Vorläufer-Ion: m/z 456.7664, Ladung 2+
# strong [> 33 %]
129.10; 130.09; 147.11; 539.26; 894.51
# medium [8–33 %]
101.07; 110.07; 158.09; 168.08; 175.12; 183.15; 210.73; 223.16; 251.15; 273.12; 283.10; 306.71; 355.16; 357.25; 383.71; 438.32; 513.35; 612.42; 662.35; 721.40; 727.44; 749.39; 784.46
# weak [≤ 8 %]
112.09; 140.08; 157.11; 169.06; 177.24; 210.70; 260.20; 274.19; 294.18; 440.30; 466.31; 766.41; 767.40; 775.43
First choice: QGDVRPLK
Certainty: 0.99
Mods: none
Elemental formula: C39H69N13O12
Calculated monoisotopic mass: 911.5189 Da
Mass error: -0.7 ppm
Bond coverage: 7 of 7
Organism: Bacillus subtilis
Precursor neutral mass: 911.518 Da
Identified fragments:
147.11: y1
260.20: y2
357.25: y3
513.35: y4
612.42: y5
306.71: y5(2+)
727.44: y6
784.46: y7
766.41: b7
383.71: b7(2+)
129.10: y1-H2O
130.09: y1-NH3
168.08: b2-H2O
169.06: b2-NH3
283.10: b3-H2O
539.26: b5-NH3
749.39: b7-NH3
101.07: a1
158.09: a2
273.12: a3
466.31: internal-VRPL
112.09: imm. R-NH3

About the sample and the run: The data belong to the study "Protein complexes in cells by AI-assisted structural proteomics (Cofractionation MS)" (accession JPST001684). The sample was sourced from Bacillus subtilis subsp. subtilis str. 168. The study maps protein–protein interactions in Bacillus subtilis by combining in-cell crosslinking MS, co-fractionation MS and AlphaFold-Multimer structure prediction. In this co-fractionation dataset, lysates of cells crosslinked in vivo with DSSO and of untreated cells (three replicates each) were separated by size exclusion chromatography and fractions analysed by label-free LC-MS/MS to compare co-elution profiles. Conditions of this sample: strain: 168. The sample was digested using trypsin. The peptides were measured on Q Exactive.